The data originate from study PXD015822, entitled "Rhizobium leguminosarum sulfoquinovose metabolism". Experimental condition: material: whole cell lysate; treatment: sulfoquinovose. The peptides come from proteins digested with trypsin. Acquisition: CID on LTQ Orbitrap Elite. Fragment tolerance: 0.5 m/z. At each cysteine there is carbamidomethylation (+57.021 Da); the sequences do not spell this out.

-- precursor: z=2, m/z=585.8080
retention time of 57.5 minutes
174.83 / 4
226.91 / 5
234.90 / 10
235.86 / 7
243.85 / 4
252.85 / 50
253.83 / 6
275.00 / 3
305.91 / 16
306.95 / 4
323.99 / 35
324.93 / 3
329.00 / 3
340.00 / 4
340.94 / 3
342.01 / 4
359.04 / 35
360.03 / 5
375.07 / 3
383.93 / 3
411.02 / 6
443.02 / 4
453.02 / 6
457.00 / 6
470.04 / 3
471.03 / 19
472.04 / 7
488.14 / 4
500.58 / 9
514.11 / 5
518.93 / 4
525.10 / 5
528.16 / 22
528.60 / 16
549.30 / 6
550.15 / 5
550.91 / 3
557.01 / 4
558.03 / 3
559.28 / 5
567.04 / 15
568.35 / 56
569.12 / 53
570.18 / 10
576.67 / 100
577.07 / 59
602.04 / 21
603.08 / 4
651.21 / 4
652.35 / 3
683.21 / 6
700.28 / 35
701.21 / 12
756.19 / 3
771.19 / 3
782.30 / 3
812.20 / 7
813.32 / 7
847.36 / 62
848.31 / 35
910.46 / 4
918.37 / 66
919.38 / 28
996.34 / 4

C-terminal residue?
Arginine, written R.

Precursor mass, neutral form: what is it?
1169.601 Da, from (m/z − 1.00728) × 2.

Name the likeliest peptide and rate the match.
DHAFMPIAIR (99%)

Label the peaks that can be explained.
576.67	parent-H2O++
918.37	y(8)
847.36	y(7)
252.85	b(2)
848.31	y(7) iso1
700.28	y(6)
323.99	b(3)
359.04	y(3)
919.38	y(8) iso1
528.16	y(9)++
602.04	b(5)
471.03	b(4)
305.91	b(3)-H2O
701.21	y(6) iso1
234.90	b(2)-H2O
812.20	b(7)
683.21	y(6)-NH3
453.02	b(4)-H2O
360.03	y(3) iso1
443.02	a(4)
174.83	y(1)
342.01	y(3)-NH3
603.08	b(5) iso1
996.34	b(9)

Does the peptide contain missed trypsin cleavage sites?
Zero missed sites.

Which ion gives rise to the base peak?
m/z 576.67 is parent-H2O++: the whole peptide after loss of water.

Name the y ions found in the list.
y1, y3, y6, y7, y8 and y9.

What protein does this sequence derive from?
Cytochrome c oxidase subunit 2 (A4A59_33345, A0A154IAR1, Rhizobium leguminosarum), residues 243 to 252 (not unique: other genes encoding it, 11).